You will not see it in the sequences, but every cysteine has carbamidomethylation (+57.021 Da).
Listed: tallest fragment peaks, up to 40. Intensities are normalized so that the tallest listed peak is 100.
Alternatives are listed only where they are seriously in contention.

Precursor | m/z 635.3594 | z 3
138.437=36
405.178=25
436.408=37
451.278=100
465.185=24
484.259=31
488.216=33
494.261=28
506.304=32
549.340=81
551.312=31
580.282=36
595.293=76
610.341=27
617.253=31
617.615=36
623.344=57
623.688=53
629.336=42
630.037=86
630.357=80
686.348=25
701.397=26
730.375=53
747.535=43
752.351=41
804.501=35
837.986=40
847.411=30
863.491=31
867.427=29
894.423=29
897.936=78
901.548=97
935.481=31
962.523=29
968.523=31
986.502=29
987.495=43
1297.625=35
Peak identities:
405.178  FGEA internal
451.278  y9++
549.340  y5
617.253  b6-NH3
804.501  y8
837.986  y16++
901.548  y9
986.502  b9-NH3
Candidate: QTFGEAIKQPGVVFIAAK, probability 0.60; else something else, probability 0.40

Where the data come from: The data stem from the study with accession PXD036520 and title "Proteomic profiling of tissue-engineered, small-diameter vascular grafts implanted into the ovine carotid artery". Sample: Ovis aries. Digestion was done with trypsin. Measurements were performed with timsTOF Pro as the instrument.